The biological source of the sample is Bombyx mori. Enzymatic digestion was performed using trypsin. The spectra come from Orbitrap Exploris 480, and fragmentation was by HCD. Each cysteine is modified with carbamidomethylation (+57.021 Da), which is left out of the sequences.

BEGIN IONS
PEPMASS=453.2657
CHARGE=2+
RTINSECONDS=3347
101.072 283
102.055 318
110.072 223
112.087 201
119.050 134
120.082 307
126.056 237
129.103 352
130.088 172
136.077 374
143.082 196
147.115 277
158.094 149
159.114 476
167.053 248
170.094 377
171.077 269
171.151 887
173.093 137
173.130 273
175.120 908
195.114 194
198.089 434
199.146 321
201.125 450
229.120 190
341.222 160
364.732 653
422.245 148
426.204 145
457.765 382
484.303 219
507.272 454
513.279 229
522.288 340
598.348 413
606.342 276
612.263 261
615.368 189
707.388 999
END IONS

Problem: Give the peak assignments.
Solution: 175.120 (y1), 507.272 (y4), 606.342 (y5), 707.388 (y6), 199.146 (b2), 158.094 (y1-NH3), 171.151 (a2), 101.072 (Imm-Q), 112.087 (Imm-R-NH3), 120.082 (Imm-F)

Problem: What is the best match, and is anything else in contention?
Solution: VVTVGQFR - high